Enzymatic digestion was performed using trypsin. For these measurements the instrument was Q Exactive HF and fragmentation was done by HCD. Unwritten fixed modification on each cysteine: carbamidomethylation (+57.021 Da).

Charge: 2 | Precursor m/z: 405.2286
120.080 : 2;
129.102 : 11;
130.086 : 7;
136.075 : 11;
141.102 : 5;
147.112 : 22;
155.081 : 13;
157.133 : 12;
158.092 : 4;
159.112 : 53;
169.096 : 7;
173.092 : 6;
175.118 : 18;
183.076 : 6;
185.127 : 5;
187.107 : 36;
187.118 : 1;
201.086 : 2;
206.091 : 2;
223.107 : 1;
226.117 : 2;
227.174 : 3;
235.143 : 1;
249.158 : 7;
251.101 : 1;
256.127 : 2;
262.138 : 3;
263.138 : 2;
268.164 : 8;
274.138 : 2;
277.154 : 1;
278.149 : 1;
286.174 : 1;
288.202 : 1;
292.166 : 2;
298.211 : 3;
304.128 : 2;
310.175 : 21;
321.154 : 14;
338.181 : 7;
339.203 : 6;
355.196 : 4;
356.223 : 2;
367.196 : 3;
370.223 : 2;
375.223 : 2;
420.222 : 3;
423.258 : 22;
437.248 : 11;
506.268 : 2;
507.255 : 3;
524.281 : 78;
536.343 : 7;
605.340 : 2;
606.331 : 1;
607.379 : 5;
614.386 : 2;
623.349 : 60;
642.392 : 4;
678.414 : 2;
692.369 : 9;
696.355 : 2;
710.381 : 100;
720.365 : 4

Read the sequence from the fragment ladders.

The precursor m/z of 405.2286 at charge 2+ translates to a neutral mass of 808.443 Da.

y series from the C-terminal end, starting value H2O + H+ (19.018):
y1 175.118: +156.100 = R
y2 338.181: +163.063 = Y
y3 437.248: +99.067 = V
y4 524.281: +87.033 = S
y5 623.349: +99.068 = V
y6 710.381: +87.032 = S
From the last y ion to the intact peptide (MH+): 99.07 = V

b ions: N-terminus first, starting mass one proton (1.007):
b2 187.107: +186.100 = a gap that may be S + V (this step gives no order)
b3 286.174: +99.067 = V

The peptide comes out as VSVSVYR, calculated mass 808.444 Da.

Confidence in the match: 99%
Assignments:
710.381,y6
524.281,y4
623.349,y5
159.112,a2
187.107,b2
175.118,y1
321.154,y2-17
437.248,y3
136.075,immonium Y
692.369,y6-18
268.164,b3-18
338.181,y2
169.096,b2-18
158.092,y1-17
355.196,b4-18
507.255,y4-17
420.222,y3-17
274.138,internal SVS
605.340,y5-18
263.138,internal VY
256.127,internal SVS-18
506.268,y4-18
235.143,internal VY-28
286.174,b3